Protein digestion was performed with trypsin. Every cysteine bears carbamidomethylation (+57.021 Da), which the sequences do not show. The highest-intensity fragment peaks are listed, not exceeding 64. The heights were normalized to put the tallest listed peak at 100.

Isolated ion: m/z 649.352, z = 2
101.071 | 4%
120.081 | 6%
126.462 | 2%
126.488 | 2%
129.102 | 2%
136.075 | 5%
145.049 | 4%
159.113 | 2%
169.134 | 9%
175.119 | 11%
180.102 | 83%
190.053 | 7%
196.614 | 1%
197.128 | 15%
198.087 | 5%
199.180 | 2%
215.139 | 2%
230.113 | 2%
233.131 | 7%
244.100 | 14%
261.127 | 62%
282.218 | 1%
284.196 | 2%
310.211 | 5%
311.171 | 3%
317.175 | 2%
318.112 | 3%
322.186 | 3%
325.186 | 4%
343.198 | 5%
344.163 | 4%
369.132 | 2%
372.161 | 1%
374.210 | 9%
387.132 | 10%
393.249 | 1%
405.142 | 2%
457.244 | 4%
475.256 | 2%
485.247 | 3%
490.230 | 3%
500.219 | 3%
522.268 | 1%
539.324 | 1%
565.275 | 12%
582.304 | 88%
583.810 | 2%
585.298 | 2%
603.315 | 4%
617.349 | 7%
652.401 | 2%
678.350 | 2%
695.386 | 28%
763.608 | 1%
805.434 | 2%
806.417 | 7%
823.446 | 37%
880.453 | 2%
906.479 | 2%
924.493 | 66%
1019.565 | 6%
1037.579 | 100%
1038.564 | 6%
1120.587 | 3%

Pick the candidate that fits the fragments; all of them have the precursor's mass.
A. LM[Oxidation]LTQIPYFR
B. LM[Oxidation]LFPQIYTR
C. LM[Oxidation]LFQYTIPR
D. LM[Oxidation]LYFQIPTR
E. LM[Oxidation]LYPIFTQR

A
Matched b and y ion counts: 12 for A, 5 for B, 6 for C, 5 for D and 5 for E.

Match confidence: very strong
What each peak is: 101.071 = immonium Q, 120.081 = immonium F, 136.075 = immonium Y, 175.119 = y1+, 197.128 = b2-CH4SO+, 215.139 = int. LT, 230.113 = int. TQ, 233.131 = a2+, 261.127 = b2+, 310.211 = b3-CH4SO+, 322.186 = y2+, 325.186 = int. LTQ-H2O, 343.198 = int. LTQ, 374.210 = b3+, 457.244 = b4-H2O+, 475.256 = b4+, 485.247 = y3+, 490.230 = int. M[Oxidation]LTQ, 565.275 = y4-NH3+, 582.304 = y4+, 583.810 = y9-H2O++, 585.298 = b5-H2O+, 603.315 = b5+, 617.349 = p-CH4SO++, 652.401 = b6-CH4SO+, 695.386 = y5+, 806.417 = y6-NH3+, 823.446 = y6+, 906.479 = y7-H2O+, 924.493 = y7+, 1019.565 = y8-H2O+, 1037.579 = y8+